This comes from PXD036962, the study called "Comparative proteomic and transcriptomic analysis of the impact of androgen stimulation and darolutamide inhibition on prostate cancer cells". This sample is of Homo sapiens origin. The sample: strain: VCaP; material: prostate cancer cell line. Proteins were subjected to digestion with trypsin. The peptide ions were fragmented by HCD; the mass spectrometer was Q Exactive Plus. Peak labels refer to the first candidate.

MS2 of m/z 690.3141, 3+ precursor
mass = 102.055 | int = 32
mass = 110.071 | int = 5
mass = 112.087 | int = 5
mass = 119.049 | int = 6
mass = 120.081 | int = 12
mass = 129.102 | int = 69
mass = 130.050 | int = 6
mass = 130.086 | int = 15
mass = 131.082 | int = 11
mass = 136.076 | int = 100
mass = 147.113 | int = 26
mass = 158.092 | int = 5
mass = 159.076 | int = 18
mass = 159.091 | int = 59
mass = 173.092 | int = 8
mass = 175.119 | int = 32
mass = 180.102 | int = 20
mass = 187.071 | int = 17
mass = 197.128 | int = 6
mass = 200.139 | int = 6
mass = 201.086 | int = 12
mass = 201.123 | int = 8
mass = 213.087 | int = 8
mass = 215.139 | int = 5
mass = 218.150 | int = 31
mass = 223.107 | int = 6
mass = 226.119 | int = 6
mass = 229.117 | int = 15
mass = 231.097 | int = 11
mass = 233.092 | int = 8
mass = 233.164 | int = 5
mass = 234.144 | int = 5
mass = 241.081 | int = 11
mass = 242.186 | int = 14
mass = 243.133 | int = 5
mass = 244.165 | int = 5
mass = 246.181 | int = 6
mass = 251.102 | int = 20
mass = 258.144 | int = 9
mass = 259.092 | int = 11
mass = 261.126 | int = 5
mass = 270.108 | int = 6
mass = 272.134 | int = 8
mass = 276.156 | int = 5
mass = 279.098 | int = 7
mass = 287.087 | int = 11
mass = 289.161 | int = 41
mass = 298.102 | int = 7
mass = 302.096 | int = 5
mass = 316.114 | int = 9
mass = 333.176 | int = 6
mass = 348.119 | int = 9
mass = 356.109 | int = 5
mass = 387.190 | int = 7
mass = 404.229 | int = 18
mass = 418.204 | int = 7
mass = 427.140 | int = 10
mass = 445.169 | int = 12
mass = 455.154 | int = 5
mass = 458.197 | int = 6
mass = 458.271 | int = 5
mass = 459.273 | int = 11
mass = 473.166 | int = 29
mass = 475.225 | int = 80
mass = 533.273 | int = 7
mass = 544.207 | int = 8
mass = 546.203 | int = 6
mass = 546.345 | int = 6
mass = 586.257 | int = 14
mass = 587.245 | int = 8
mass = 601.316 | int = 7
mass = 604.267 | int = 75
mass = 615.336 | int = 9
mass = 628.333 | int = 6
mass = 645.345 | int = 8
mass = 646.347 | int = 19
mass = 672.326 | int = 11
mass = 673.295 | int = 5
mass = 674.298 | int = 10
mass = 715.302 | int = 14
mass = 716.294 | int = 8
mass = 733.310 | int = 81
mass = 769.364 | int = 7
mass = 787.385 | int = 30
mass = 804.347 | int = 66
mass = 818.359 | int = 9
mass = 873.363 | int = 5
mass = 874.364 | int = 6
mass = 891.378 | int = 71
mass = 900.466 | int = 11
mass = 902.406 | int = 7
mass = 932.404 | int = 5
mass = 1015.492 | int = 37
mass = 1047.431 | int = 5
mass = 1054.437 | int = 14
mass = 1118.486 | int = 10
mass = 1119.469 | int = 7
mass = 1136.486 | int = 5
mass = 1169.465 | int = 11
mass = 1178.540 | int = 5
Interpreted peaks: 175.119 y1, 289.161 y2, 418.204 y3, 475.225 y4, 604.267 y5, 733.310 y6, 804.347 y7, 891.378 y8, 1054.437 y9, 1169.465 y10, 242.186 b2, 601.316 b5, 787.385 b7, 900.466 b8, 1015.492 b9, 158.092 y1-NH3, 272.134 y2-NH3, 458.197 y4-NH3, 586.257 y5-H2O, 587.245 y5-NH3, 715.302 y6-H2O, 873.363 y8-H2O, 769.364 b7-H2O, 131.082 internal SA-CO, 159.076 internal SA, 173.092 internal AE-CO, 187.071 internal EG, 201.086 internal AE, 201.123 internal ID-CO, 213.087 internal TE-H2O, 215.139 internal EI-CO, 223.107 internal YS-CO, 229.117 internal ID, 231.097 internal TE, 233.092 internal YS-H2O, 241.081 internal EE-H2O, 243.133 internal EI, 251.102 internal YS, 259.092 internal EE, 279.098 internal DY, 298.102 internal EEG-H2O, 316.114 internal EEG, 102.055 immonium E, 112.087 immonium R-NH3, 136.076 immonium Y, 874.364 y8-H2O M+1
Proposed peptides:
- LKTEEGEIDYSAEEGENR: very high, 99%
Calculated mass: 2067.9233 Da; Intensity explained: 62%; Backbone bonds with an ion: 13 of 17; Taxon: Homo sapiens